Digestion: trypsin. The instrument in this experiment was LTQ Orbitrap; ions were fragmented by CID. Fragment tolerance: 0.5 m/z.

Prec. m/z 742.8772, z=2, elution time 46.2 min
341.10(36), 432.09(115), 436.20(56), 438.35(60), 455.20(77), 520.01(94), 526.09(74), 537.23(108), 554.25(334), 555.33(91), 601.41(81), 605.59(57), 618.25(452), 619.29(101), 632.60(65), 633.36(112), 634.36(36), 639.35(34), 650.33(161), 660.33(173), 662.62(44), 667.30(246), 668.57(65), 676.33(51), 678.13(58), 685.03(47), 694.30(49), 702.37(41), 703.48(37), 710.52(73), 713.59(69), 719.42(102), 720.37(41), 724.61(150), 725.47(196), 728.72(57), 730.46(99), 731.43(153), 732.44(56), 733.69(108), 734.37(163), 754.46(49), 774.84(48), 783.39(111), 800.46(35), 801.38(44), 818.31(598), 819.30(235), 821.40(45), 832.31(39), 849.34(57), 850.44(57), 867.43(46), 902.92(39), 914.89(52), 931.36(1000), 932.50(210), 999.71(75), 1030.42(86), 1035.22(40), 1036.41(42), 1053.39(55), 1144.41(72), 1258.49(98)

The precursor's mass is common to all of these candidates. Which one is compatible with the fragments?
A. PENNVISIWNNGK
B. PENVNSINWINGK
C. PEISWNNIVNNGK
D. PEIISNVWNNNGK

A

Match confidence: 0.99
Matched peaks:
b(3): 341.10
y(4): 432.09
b(4): 455.20
a(5): 526.09
b(5)-NH3: 537.23
b(5): 554.25
b(5) iso1: 555.33
y(5): 618.25
y(5) iso1: 619.29
b(6): 667.30
y(12) 2+: 694.30
y(6): 731.43
y(6) iso1: 732.44
precursor-H2O 2+: 733.69
y(7)-NH3: 801.38
y(7): 818.31
y(7) iso1: 819.30
b(8)-H2O: 849.34
b(8): 867.43
y(8): 931.36
y(8) iso1: 932.50
y(9): 1030.42
b(9)-NH3: 1036.41
b(9): 1053.39
y(11): 1258.49